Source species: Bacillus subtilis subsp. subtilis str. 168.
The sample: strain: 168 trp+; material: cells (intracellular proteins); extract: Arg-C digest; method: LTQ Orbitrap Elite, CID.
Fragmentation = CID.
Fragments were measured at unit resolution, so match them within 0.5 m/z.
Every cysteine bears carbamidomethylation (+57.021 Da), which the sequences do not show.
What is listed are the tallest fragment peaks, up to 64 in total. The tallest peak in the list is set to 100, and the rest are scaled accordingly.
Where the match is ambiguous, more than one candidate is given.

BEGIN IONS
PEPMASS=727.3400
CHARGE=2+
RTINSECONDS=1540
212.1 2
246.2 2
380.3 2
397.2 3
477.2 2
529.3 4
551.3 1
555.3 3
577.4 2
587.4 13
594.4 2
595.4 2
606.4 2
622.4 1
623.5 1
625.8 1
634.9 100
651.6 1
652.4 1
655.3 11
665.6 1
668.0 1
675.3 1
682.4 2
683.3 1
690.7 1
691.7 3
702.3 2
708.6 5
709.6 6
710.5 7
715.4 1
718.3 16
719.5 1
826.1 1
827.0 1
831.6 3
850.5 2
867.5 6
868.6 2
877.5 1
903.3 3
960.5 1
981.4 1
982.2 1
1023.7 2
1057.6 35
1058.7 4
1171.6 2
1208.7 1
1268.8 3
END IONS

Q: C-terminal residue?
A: Arginine (R).

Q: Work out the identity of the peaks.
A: 246.2 -> y(2) +AR | 587.4 -> y(5) +PED | 831.6 -> y(7) +IM | 1057.6 -> y(9) +PE | 529.3 -> y(9)^2 | 1268.8 -> y(11) +PN | 634.9 -> y(11)^2 | 397.2 -> b(4) | 867.5 -> b(8) | 606.4 -> b(6)-17 | 850.5 -> b(8)-17 | 708.6 -> a(7) | 868.6 -> b(8) iso1 | 1058.7 -> y(9) iso1

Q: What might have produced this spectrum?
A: {"ANPNPEIMPEDAR": "99%"}